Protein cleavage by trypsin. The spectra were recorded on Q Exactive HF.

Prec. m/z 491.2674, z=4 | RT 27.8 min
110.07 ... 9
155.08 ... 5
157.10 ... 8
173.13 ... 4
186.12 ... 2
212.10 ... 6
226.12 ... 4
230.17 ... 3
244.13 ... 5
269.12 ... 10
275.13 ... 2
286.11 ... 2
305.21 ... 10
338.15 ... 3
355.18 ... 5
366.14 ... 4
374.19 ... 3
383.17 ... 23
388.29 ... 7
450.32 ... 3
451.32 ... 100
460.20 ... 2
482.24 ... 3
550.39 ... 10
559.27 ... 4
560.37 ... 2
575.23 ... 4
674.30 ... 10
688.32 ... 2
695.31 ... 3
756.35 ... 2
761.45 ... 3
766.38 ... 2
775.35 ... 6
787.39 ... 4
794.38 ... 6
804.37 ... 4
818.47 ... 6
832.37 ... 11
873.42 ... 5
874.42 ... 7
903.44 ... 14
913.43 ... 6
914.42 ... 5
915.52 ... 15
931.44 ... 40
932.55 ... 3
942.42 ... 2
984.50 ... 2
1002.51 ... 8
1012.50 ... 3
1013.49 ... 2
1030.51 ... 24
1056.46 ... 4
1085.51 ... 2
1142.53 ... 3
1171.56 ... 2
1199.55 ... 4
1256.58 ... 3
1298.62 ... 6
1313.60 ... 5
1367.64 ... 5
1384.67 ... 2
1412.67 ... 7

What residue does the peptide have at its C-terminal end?
K = lysine.

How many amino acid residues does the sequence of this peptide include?
A total of 17 residues.

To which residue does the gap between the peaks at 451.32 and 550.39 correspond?
Spacing 99.07 -> valine (V), residue mass 99.07.

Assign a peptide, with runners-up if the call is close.
VGSLDNAHHVPGGGNVK(+304.21)
P(correct): 0.99
Competing matches: none found

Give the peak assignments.
Imm-H 110.07, int PG 155.08, b2+ 157.10, int PGG 212.10, b3-H2O+ 226.12, b3+ 244.13, int PGGG 269.12, int HH 275.13, int GGGN 286.11, whole tag 305.21, int HHV 374.19, int PGGGN 383.17, y1+ 451.32, int NAHH 460.20, int PGGGNV 482.24, y2+ 550.39, y5-NH3+ 761.45, a8+ 766.38, b8+ 794.38, y6-NH3+ 818.47, a9+ 903.44, b9-H2O+ 913.43, b9-NH3+ 914.42, y7-NH3+ 915.52, b9+ 931.44, y7+ 932.55, a10+ 1002.51, b10-H2O+ 1012.50, b10-NH3+ 1013.49, b10+ 1030.51, b14+ 1298.62, a15+ 1384.67, b15+ 1412.67

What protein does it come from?
Microtubule-associated protein 2 (Map2, P15146), residues 1774 to 1790.